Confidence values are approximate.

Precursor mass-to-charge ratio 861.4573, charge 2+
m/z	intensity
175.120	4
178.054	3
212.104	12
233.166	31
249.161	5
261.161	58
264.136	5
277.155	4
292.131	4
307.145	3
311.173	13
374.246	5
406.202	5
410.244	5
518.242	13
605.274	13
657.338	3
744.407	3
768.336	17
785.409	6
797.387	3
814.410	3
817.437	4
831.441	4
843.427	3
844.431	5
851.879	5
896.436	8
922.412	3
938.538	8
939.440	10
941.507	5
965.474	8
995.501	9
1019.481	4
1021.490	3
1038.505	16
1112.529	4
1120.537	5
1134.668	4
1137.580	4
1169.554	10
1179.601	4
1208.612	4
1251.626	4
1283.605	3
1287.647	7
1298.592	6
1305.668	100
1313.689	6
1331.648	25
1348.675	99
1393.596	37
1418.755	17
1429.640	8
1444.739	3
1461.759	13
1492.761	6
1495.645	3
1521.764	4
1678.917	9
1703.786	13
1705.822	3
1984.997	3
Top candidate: FIIPNVVK[Carbamyl]YSPNC[Carbamidomethyl]K (very likely, 90%)
Modifications: carbamylation on K8 and carbamidomethylation on C13 | Chemical formula: C79H124N20O21S | Monoisotopic mass: 1720.8971 Da | Error: +1.7 ppm | Intensity explained: 49% | Cleavages seen: 10 of 13 | Source protein: L-lactate dehydrogenase A chain (LDHA, P00338) | Location: 119-132 | Taxon: Homo sapiens | Measured neutral mass: 1720.900 Da | Order not fixed by the main ion series: F1-I2, P11-N12, C13-K14
Ion assignments: 1348.675 y11, 261.161 b2, 233.166 a2, 1331.648 y11-NH3, 768.336 y6, 1038.505 y8, 311.173 PNV internal, 518.242 y4, 1461.759 y12, 605.274 y5, 212.104 PN internal, 939.440 y7, 410.244 PNVV internal, 374.246 b3, 1137.580 y9, 1251.626 y10, 1444.739 y12-NH3, 922.412 y7-NH3, 744.407 PNVVK[Carbamyl]Y internal, 1021.490 y8-NH3, 307.145 y2

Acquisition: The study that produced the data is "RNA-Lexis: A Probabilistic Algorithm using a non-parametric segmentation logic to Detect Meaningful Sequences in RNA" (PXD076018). The origin of the sample is Homo sapiens. The sample was digested using trypsin. MS/MS acquired on Orbitrap Exploris 480. Note that fragments of known charge are reported as if singly charged.